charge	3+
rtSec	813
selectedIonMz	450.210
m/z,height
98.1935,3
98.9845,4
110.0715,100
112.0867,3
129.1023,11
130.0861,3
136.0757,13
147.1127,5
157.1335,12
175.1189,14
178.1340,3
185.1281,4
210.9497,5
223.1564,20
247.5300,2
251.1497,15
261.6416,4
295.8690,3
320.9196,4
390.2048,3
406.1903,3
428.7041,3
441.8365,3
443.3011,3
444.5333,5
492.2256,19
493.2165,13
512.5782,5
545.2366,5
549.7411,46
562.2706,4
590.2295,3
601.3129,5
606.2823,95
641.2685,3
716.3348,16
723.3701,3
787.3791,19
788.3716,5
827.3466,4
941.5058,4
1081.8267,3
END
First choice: HLDRGYNSC(cam)AR
How sure: 99%
Alternatives: none
Modified residues: carbamidomethylation on C9
Elemental formula: C54H85N21O18S
Theoretical neutral mass: 1347.6102 Da
Intensity explained: 73%
Backbone bonds with an ion: 7 of 10
Organism: Homo sapiens
Neutral mass: 1347.608 Da
Assigned peaks: 110.07 (H immonium), 606.28 (y10^2), 549.74 (y9^2), 223.16 (a2), 492.23 (y8^2), 251.15 (b2), 175.12 (y1), 493.22 (y4), 136.08 (Y immonium), 444.53 (precursor-NH3^3), 827.35 (y7), 261.64 (b4^2), 562.27 (b5-NH3), 428.70 (b7^2), 406.19 (y3), 590.23 (y5-NH3), 112.09 (R-NH3 immonium)

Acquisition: The sample originates from Homo sapiens. Recorded for this sample: strain: U2OS; treatment: untreated; time: 0 h; extract: His10-SUMO-2 conjugate purification (denaturing). enzyme=trypsin. Fragmentation was carried out by HCD.